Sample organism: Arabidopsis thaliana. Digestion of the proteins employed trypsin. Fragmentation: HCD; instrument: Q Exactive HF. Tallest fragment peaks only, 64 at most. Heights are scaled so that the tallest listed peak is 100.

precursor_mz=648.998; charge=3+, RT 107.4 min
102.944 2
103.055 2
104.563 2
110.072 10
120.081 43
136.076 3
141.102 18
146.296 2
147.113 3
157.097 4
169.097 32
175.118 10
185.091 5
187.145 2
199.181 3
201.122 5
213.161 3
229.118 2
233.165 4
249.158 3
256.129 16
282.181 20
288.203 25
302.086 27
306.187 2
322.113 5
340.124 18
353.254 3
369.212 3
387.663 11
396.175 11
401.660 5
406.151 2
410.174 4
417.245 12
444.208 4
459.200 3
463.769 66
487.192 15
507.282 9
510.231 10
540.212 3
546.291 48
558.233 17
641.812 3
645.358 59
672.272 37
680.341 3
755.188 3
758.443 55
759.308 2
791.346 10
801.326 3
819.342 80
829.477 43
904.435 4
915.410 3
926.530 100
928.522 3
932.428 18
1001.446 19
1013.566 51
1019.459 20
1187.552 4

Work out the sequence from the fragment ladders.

A neutral mass of 1943.972 Da follows from the precursor at m/z 648.998 with charge 3+.

Here is the y series, read from the C-terminus and starting from water plus a proton (19.018):
y1 175.118: +156.100 = R
y2 288.203: +113.085 = L/I
y3 417.245: +129.042 = E
y4 546.291: +129.046 = E
y5 645.358: +99.067 = V
y6 758.443: +113.085 = L/I
y7 829.477: +71.034 = A
y8 926.530: +97.053 = P
y9 1013.566: +87.036 = S
Delta (MH+ - last y): 931.41 = a gap, not read here

In the b series, reading runs from the N-terminus and begins at a proton (1.007):
b? 340.124: +339.117 = a gap, not read here
b? 487.192: +147.068 = F
b? 558.233: +71.041 = A
b? 672.272: +114.039 = N
b? 819.342: +147.070 = F
b? 932.428: +113.086 = L/I
b? 1019.459: +87.031 = S
b? 1187.552: +168.093 = perhaps A + P (order unknown)

Sequence with mass gaps: <gap 339.117>FANFLSPALVEELR. Leu and Ile weigh the same, so both are written L.

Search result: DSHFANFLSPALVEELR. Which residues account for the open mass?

339.117 Da is DSH, whose residues add up to 339.118.
The peptide's calculated mass is 1943.974 Da.

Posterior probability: 99%
Peak assignments: imm. H (110.072), imm. F (120.081), int(PA-CO) (141.102), int(SP-CO) (157.097), int(PA) (169.097), y1 (175.118), int(SP) (185.091), int(LS) (201.122), int(LV) (213.161), int(VE) (229.118), int(SPA) (256.129), int(PAL) (282.181), y2 (288.203), b3-H2O (322.113), b3 (340.124), int(LSPA) (369.212), b7-NH3^2 (401.660), b7^2 (410.174), y3 (417.245), a4 (459.200), y8^2 (463.769), b4 (487.192), y9^2 (507.282), b9^2 (510.231), b5-H2O (540.212), y4 (546.291), b5 (558.233), b12-H2O^2 (641.812), y5 (645.358), b6 (672.272), y6 (758.443), a7 (791.346), b7-H2O (801.326), b7 (819.342), y7 (829.477), a8 (904.435), b8-NH3 (915.410), y8 (926.530), b8 (932.428), b9-H2O (1001.446), y9 (1013.566), b9 (1019.459), b11 (1187.552)